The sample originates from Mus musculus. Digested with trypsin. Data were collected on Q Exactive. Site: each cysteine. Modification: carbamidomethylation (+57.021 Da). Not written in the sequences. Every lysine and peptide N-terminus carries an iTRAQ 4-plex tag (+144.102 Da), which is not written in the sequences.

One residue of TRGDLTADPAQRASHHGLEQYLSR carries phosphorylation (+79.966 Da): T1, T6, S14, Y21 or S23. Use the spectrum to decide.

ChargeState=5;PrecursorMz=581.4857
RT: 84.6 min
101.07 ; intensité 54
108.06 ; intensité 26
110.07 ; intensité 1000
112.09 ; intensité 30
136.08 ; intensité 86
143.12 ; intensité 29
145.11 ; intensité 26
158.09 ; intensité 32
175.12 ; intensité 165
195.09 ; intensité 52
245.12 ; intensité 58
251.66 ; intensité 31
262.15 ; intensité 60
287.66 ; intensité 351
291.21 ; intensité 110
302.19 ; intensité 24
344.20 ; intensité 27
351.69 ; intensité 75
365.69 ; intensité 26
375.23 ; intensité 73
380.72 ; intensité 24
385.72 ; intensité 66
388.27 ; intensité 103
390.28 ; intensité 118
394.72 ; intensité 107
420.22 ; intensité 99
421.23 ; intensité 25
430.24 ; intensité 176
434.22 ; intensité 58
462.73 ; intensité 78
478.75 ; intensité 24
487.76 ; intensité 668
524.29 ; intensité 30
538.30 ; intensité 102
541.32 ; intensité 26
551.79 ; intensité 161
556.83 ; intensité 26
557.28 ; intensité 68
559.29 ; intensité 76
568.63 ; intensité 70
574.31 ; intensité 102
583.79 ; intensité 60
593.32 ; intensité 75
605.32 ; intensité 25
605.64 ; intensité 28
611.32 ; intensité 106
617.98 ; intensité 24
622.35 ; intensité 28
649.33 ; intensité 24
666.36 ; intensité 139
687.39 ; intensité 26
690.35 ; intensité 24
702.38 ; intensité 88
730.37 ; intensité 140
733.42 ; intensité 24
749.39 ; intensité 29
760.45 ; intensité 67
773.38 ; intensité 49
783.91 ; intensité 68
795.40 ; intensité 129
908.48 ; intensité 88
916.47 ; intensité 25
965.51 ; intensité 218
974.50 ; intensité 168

The peptide is TRGDLTADPAQRAS[+79.9663]HHGLEQYLSR, with the modification on S14. A modification at S14 accounts for y9^2 at 551.79, y5 at 666.36 and y8 at 965.51, whereas one at Y21 does not. Compatible with b7^2 at 430.24, b8^2 at 487.76 and b8 at 974.50: S14. Not compatible: T6. When tested against y9^2 at 551.79, y5 at 666.36 and y8 at 965.51, the placement at S14 holds and the placement at S23 does not.

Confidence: 99%
Assigned peaks: 110.07 -> immonium H; 487.76 -> b8^2; 287.66 -> b4^2; 965.51 -> y8; 430.24 -> b7^2; 974.50 -> b8; 175.12 -> y1; 551.79 -> y9^2; 666.36 -> y5; 795.40 -> y6; 394.72 -> b6^2; 611.32 -> y10-18^2; 538.30 -> y4; 574.31 -> b4; 908.48 -> y7; 136.08 -> immonium Y; 375.23 -> y3; 557.28 -> b4-17; 783.91 -> b14-98^2; 385.72 -> b6-18^2; 262.15 -> y2; 245.12 -> y2-17; 101.07 -> immonium Q; 195.09 -> internal-HG; 158.09 -> y1-17; 112.09 -> immonium R-17; 524.29 -> internal-PAQRA; 749.39 -> b13^2; 344.20 -> b5^2; 687.39 -> b5; 145.11 -> whole tag; 916.47 -> y16-98^2; 421.23 -> b7-18^2; 478.75 -> b8-18^2; 690.35 -> y12-98^2; 649.33 -> y5-17